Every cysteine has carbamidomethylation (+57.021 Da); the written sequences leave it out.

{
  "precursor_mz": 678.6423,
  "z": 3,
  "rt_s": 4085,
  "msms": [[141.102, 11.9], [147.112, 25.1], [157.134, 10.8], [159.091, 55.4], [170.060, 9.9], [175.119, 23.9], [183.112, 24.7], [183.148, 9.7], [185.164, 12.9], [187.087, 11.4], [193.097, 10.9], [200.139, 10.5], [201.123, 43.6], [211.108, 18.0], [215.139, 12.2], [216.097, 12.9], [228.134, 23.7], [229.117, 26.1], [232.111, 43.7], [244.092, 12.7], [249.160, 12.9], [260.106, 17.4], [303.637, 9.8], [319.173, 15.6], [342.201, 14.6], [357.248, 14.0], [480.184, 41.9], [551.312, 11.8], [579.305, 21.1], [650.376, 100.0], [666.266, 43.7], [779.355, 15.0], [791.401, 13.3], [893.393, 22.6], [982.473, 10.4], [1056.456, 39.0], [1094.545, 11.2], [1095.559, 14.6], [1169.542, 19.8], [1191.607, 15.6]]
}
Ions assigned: no ion series assigned
Matches: unidentified

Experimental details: The study covers Caenorhabditis elegans and Homo sapiens. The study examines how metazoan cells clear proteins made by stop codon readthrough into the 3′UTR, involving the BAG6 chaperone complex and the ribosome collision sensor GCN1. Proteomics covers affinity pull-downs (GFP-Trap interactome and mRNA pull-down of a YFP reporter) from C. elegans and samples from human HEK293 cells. The digestion used trypsin. Measured on Q Exactive HF (HCD).